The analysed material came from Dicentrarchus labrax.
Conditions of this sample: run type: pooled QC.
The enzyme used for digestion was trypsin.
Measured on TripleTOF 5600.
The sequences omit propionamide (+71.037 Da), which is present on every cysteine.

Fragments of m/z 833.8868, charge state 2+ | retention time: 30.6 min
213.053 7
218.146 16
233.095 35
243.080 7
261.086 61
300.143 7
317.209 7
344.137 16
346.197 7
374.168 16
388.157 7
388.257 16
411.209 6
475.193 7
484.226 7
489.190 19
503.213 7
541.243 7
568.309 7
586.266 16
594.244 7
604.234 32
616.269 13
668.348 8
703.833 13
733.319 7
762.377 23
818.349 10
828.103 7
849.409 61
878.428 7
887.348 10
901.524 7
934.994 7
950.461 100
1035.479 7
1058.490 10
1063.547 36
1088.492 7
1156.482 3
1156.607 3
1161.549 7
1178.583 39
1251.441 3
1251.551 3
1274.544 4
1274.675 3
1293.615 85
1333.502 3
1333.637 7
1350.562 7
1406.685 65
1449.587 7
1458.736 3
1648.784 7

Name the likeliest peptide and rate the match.
  MEIDDLTSNMEAVAK	confident

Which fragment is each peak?
- y2, 218.146
- y4, 388.257
- y7, 762.377
- y8, 849.409
- y9, 950.461
- y10, 1063.547
- y11, 1178.583
- y12, 1293.615
- y13, 1406.685
- y13 2+, 703.833
- b2, 261.086
- b3, 374.168
- b5, 604.234
- b7, 818.349
- b12, 1350.562
- y11-NH3, 1161.549
- b2-H2O, 243.080
- a2, 233.095